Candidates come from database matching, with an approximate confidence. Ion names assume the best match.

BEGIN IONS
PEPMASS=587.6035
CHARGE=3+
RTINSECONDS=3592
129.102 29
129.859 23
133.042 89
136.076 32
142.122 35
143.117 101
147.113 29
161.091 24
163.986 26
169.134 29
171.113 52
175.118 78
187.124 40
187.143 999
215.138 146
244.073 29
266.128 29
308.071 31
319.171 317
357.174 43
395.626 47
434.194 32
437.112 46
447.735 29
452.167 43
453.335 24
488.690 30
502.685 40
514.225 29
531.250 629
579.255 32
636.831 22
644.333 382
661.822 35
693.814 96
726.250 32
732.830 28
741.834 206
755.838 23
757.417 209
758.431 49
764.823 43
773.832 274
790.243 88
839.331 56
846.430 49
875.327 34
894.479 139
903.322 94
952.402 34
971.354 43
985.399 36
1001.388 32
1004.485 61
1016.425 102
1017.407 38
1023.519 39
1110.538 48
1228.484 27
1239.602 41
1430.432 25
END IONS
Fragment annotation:
175.118 → y1
319.171 → y3
434.194 → y4
531.250 → y5
266.128 → y5++
644.333 → y6
757.417 → y7
894.479 → y8
447.735 → y8++
1023.519 → y9
1110.538 → y10
1239.602 → y11
693.814 → y12++
773.832 → y13++
215.138 → b2
502.685 → b8++
514.225 → y5-NH3
661.822 → y12-CH4SO++
741.834 → y13-CH4SO++
764.823 → y13-H2O++
187.143 → a2
308.071 → int(C[Carbamidomethyl]M[Oxidation])
437.112 → int(C[Carbamidomethyl]M[Oxidation]E)
133.042 → imm. C(cam)
Top hit: TLC[Carbamidomethyl]M[Oxidation]ESEHILPDGSR [99%]
Elemental formula: C71H117N21O27S2
Theoretical neutral mass: 1759.7869 Da
Mass error: +1.0 ppm
Backbone bonds with an ion: 12 of 14
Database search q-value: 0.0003
Protein match: Sucrase-isomaltase, intestinal (Mgam, A0A571BF69)
Measured neutral mass: 1759.789 Da
Order taken from the database: T1-L2, G13-S14

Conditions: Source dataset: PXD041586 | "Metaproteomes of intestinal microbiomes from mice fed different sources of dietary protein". Sample details: strain: C57BL/6J; material: feces; treatment: 20% casein protein diet. Protein cleavage by trypsin. The spectra come from Q Exactive HF, and fragmentation was by HCD.